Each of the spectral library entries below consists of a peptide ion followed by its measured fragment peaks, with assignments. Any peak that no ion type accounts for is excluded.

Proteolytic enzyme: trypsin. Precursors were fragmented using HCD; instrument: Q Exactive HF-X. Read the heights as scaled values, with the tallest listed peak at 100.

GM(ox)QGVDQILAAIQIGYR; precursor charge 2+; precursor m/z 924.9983
395.209 | 43 [y3]; 508.294 | 20 [y4]; 636.361 | 39 [y5]; 749.439 | 30 [y6]; 820.479 | 51 [y7]; 891.517 | 67 [y8];
1004.602 | 100 [y9]; 1117.687 | 32 [y10]; 1245.747 | 25 [y11]; 1360.774 | 53 [y12]
Confidence: confident, 99%

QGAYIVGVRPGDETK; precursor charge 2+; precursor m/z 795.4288
129.104 | 7 [y1-H2O]; 136.077 | 14 [imm(Y)]; 147.115 | 10 [y1]; 186.090 | 12 [b2]; 248.164 | 13 [y2]; 257.128 | 24 [b3];
377.210 | 7 [y3]; 403.165 | 12 [b4-NH3]; 420.193 | 13 [b4]; 516.252 | 10 [b5-NH3]; 646.312 | 11 [y6]; 786.422 | 50 [precursor-H2O++];
786.917 | 100 [precursor-NH3++]; 802.417 | 9 [y7]; 958.507 | 36 [y9]; 1057.578 | 36 [y10]; 1170.665 | 15 [y11]; 1333.728 | 10 [y12]
Confidence: confident, 99%

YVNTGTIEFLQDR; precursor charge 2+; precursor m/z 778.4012
136.077 | 72 [imm(Y)]; 175.121 | 20 [y1]; 188.106 | 11 [internal NT-CO]; 198.089 | 6 [internal NT-H2O]; 214.121 | 6 [internal VN]; 216.101 | 24 [internal NT];
235.147 | 100 [a2]; 263.142 | 38 [b2]; 273.123 | 4 [y2-NH3]; 290.150 | 7 [y2]; 374.174 | 4 [internal NTGT]; 377.186 | 18 [b3];
418.211 | 13 [y3]; 478.233 | 5 [b4]; 531.296 | 16 [y4]; 581.300 | 3 [y10-H2O++]; 618.295 | 3 [b6-H2O]; 619.285 | 3 [b6-NH3];
638.325 | 7 [y11-H2O++]; 638.827 | 10 [y11-H2O++ isotope]; 678.364 | 26 [y5]; 807.409 | 40 [y6]; 920.493 | 26 [y7]; 1021.542 | 19 [y8];
1060.557 | 5 [y9-H2O]; 1078.565 | 43 [y9]; 1161.593 | 4 [y10-H2O]; 1179.614 | 22 [y10]; 1275.652 | 8 [y11-H2O]; 1276.642 | 11 [y11-NH3];
1293.660 | 34 [y11]
Confidence: confident, 99%